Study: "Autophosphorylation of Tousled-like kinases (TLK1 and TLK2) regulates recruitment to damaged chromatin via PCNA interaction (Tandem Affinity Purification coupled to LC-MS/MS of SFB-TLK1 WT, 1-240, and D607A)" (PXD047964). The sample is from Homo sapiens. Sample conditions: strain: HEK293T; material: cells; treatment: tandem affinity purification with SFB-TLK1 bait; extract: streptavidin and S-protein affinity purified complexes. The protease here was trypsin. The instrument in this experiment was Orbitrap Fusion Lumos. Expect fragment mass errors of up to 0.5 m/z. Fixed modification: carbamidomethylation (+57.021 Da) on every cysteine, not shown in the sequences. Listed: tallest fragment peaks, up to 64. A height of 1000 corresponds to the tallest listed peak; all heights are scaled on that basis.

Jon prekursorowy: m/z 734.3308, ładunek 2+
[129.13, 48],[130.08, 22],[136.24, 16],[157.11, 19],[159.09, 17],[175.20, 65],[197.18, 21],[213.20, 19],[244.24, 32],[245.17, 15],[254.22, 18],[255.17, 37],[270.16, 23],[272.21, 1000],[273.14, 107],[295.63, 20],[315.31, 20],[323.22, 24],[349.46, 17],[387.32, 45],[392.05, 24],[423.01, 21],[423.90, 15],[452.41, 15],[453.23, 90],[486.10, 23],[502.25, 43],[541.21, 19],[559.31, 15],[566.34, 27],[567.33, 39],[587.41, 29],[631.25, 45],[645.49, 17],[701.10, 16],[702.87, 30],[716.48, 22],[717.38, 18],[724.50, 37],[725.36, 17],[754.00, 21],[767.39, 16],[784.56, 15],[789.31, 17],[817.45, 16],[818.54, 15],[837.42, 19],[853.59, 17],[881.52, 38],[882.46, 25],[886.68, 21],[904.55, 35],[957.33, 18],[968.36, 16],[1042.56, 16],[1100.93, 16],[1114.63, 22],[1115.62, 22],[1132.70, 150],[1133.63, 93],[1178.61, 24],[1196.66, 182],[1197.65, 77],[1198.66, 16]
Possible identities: {"EGAM[+15.9949]D[-18.0106]ELHSLDPR": 0.50, "E[-18.0106]GAM[+15.9949]DELHSLDPR": 0.20, "EGAM[+15.9949]DE[-18.0106]LHSLDPR": 0.15}
Precursor neutral mass: 1466.647 Da
Annotated peaks (top candidate):
[129.13, 48] = ?,[130.08, 22] = ?,[136.24, 16] = ?,[157.11, 19] = ?,[159.09, 17] = ?,[175.20, 65] = y1,[197.18, 21] = ?,[213.20, 19] = ?,[244.24, 32] = ?,[245.17, 15] = ?,[254.22, 18] = ?,[255.17, 37] = y2-NH3,[270.16, 23] = ?,[272.21, 1000] = y2,[273.14, 107] = ?,[295.63, 20] = ?,[315.31, 20] = ?,[323.22, 24] = ?,[349.46, 17] = ?,[387.32, 45] = y3,[392.05, 24] = ?,[423.01, 21] = ?,[423.90, 15] = ?,[452.41, 15] = ?,[453.23, 90] = ?,[486.10, 23] = ?,[502.25, 43] = b5,[541.21, 19] = ?,[559.31, 15] = ?,[566.34, 27] = ?,[567.33, 39] = ?,[587.41, 29] = y5,[631.25, 45] = b6,[645.49, 17] = ?,[701.10, 16] = ?,[702.87, 30] = ?,[716.48, 22] = ?,[717.38, 18] = ?,[724.50, 37] = y6,[725.36, 17] = y6+i,[754.00, 21] = ?,[767.39, 16] = ?,[784.56, 15] = ?,[789.31, 17] = ?,[817.45, 16] = ?,[818.54, 15] = ?,[837.42, 19] = ?,[853.59, 17] = ?,[881.52, 38] = b8,[882.46, 25] = b8+i,[886.68, 21] = ?,[904.55, 35] = ?,[957.33, 18] = ?,[968.36, 16] = ?,[1042.56, 16] = ?,[1100.93, 16] = ?,[1114.63, 22] = ?,[1115.62, 22] = ?,[1132.70, 150] = ?,[1133.63, 93] = ?,[1178.61, 24] = b11-H2O,[1196.66, 182] = b11,[1197.65, 77] = b11+i,[1198.66, 16] = ?